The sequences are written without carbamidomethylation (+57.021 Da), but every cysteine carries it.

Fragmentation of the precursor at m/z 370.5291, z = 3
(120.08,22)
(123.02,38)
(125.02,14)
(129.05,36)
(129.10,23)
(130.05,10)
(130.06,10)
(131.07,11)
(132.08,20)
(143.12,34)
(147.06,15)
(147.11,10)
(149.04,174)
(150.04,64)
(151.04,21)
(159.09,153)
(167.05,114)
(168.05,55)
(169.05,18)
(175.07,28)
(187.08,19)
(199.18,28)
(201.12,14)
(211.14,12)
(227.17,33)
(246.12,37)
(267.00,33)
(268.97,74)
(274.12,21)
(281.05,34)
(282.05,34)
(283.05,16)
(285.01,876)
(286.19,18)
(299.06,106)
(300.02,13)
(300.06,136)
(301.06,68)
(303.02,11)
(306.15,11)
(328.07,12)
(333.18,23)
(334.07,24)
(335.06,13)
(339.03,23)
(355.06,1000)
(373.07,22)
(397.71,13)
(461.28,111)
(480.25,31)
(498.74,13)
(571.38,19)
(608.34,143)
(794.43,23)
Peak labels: immonium F at 120.08, y1-H2O at 129.10, y1 at 147.11, immonium W at 159.09, a2 at 201.12, y6²⁺ at 397.71, y4 at 461.28, y8²⁺ at 498.74, y5 at 608.34, y6 at 794.43
What it could be: {"IDSWFGTRK": "90%"}
Precursor error: -1.0 ppm
Backbone bonds with an ion: 5 of 8
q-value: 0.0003
Measured neutral mass: 1108.565 Da
Order not fixed by the main ion series: D2-S3, G6-R8

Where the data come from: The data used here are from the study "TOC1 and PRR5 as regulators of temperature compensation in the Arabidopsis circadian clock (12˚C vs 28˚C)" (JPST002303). Sample origin: Arabidopsis thaliana. Proteins were proteolysed with trypsin. MS/MS on Orbitrap Exploris 480, fragmentation by HCD.